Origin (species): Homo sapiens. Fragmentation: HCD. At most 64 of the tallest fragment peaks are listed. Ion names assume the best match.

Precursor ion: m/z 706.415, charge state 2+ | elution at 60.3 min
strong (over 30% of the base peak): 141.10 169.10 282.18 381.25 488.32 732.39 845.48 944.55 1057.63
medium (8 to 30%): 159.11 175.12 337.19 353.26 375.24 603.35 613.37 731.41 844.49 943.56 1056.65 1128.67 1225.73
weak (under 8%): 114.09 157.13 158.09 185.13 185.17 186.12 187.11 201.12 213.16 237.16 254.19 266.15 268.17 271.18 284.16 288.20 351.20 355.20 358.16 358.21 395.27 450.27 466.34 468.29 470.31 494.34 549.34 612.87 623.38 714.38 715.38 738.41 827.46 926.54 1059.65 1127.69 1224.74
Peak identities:
* 175.12 = y1
* 288.20 = y2
* 375.24 = y3
* 488.32 = y4
* 603.35 = y5
* 732.39 = y6
* 845.48 = y7
* 944.55 = y8
* 1057.63 = y9
* 1128.67 = y10
* 1225.73 = y11
* 613.37 = y11++
* 187.11 = b2
* 284.16 = b3
* 355.20 = b4
* 468.29 = b5
* 158.09 = y1-NH3
* 271.18 = y2-NH3
* 358.21 = y3-NH3
* 470.31 = y4-H2O
* 714.38 = y6-H2O
* 827.46 = y7-H2O
* 926.54 = y8-H2O
* 169.10 = b2-H2O
* 266.15 = b3-H2O
* 337.19 = b4-H2O
* 450.27 = b5-H2O
* 549.34 = b6-H2O
* 159.11 = a2
* 157.13 = internal-AI-CO
* 185.13 = internal-AI
* 185.17 = internal-IV-CO
* 201.12 = internal-LS
* 213.16 = internal-IV
* 268.17 = internal-VPA
* 282.18 = internal-PAI
* 358.16 = internal-LQ(deam)D
* 381.25 = internal-VPAI
* 494.34 = internal-PAIVL
* 623.38 = internal-PAIVLQ(deam)
Candidates, best first: {"SVPAIVLQ(deam)DLSLR": "very strong"}
Calculated mass: 1410.8082 Da
Order taken from the database: S1-V2